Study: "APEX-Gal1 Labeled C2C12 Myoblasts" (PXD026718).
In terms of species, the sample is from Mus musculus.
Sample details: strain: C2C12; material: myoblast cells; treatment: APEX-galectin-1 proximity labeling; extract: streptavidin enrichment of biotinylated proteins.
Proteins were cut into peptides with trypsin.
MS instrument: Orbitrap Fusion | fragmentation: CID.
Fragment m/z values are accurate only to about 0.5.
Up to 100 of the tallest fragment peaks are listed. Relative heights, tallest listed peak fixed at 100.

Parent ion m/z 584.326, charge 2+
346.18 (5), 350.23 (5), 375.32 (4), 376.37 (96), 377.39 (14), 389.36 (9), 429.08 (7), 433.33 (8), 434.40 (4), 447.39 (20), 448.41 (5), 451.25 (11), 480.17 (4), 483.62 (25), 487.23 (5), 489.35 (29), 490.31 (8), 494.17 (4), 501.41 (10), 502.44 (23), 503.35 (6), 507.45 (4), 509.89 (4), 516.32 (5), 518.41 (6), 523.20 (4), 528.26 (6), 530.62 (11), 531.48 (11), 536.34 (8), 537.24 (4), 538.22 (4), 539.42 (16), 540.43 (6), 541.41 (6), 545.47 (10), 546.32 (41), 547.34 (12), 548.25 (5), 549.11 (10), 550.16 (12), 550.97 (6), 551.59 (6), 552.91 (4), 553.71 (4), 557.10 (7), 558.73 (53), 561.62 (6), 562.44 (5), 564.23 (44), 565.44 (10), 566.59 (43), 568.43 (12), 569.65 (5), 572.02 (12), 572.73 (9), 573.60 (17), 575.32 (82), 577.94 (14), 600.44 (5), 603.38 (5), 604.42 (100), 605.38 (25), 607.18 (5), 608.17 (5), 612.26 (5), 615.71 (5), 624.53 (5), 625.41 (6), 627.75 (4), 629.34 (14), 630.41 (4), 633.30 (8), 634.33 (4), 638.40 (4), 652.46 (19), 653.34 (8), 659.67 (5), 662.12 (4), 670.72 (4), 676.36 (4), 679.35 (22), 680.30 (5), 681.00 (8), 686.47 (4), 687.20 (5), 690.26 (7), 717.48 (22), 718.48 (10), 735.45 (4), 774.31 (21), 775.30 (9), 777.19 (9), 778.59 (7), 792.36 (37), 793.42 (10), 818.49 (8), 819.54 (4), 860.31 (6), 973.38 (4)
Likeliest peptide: SDFTIDLK(+229.16) 99%
Mods: a TMT 6/10/11-plex tag on K8 | Molecular formula: C50[13C]4H87N10[15N]O17 | Intensity explained: 48% | Bonds covered: 5 of 7 | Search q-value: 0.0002 | Protein: Beta-1,3-glucosyltransferase (B3glct, Q8BHT6) | Taxon: Mus musculus | Precursor neutral mass: 1166.637 Da | Order not fixed by the main ion series: S1-F3
Annotation: 376.37: y1 | 489.35: y2 | 604.42: y3 | 717.48: y4 | 818.49: y5 | 451.25: b4 | 564.23: b5 | 679.35: b6 | 792.36: b7 | 546.32: b5-H2O | 774.31: b7-H2O | 575.32: parent-H2O 2+ | 377.39: y1 M+1 | 490.31: y2 M+1 | 547.34: b5-H2O M+1 | 605.38: y3 M+1 | 680.30: b6 M+1 | 718.48: y4 M+1 | 775.30: b7-H2O M+1 | 793.42: b7 M+1 | 819.54: y5 M+1